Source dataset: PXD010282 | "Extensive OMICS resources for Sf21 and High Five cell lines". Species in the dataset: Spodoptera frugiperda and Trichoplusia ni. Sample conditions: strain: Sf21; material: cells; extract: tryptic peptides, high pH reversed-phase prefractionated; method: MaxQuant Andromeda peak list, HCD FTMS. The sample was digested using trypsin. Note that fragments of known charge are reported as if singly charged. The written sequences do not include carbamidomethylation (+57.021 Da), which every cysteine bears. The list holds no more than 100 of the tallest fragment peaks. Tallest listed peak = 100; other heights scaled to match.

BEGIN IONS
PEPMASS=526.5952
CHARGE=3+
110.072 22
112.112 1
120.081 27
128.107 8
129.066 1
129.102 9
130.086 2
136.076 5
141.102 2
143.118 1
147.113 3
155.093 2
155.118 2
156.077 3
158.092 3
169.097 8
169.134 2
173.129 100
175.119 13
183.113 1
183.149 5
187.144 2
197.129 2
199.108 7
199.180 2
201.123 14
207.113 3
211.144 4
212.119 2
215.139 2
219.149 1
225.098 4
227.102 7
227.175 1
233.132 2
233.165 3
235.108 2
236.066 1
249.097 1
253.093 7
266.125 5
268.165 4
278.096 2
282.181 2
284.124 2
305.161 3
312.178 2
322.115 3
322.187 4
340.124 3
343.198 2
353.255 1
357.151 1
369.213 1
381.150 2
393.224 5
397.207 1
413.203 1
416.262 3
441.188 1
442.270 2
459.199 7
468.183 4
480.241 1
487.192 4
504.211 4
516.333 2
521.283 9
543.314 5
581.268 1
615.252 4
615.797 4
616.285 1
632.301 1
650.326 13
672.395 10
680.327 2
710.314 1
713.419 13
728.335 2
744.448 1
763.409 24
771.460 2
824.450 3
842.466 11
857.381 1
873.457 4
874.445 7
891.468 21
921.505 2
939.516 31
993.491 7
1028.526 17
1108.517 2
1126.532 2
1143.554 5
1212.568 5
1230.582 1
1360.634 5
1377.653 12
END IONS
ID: TVFSDHQLEQAFR
Certainty: almost certain, 99%
Alternative assignments: none in contention
Mods: none; Molecular formula: C70H104N20O22; Theoretical neutral mass: 1576.7634 Da; Error: +0.2 ppm; Matched intensity: 60%; Bond coverage: 11 of 12; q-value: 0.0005; Residues whose order the peaks leave open: T1-V2
Matched peaks: H immonium 110.072 | F immonium 120.081 | y1-NH3 158.092 | a2 173.129 | y1 175.119 | b2-H2O 183.113 | b2 201.123 | internal FS-CO 207.113 | internal DH-CO 225.098 | internal FS 235.108 | internal DH 253.093 | internal HQ 266.125 | y2-NH3 305.161 | internal SDH-H2O 322.115 | y2 322.187 | internal SDH 340.124 | internal DHQ 381.150 | y3 393.224 | internal SDHQ 468.183 | internal FSDH 487.192 | y4 521.283 | y10(2+) 615.797 | y5 650.326 | y11-H2O(2+) 680.327 | y6 763.409 | y7-H2O 873.457 | y7-NH3 874.445 | y7 891.468 | y8 1028.526 | y9-NH3 1126.532 | y9 1143.554 | y10-H2O 1212.568 | y10 1230.582 | y11-NH3 1360.634 | y11 1377.653